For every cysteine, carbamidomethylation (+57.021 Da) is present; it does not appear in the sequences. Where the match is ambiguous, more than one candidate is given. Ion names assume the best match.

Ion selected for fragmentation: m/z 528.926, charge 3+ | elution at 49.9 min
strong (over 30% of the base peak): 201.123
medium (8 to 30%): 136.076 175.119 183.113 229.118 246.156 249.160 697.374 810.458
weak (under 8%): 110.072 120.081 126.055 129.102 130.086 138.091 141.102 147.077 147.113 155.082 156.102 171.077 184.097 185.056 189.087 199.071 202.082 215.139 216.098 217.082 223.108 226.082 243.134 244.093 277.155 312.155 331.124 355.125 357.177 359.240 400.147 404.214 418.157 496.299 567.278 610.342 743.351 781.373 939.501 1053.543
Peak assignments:
201.123 → a2
697.374 → y6
229.118 → b2
810.458 → y7
175.119 → y1
246.156 → y2
202.082 → int(SN)
610.342 → y5
939.501 → y8
496.299 → y4
359.240 → y3
244.093 → int(NE)
199.071 → int(ES-H2O)
110.072 → Imm-H
1053.543 → y9
418.157 → int(ESSN)
226.082 → int(NE-H2O)
331.124 → int(SNE)
215.139 → int(LE-CO)
189.087 → int(ES-CO)
217.082 → int(ES)
243.134 → int(LE)
357.177 → int(NEL)
216.098 → int(NE-CO)
Peptide call: DLESSNELSNHLAR 99%
Precursor neutral mass: 1583.756 Da

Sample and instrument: Digest: trypsin. What were the spectra measured on? Q Exactive.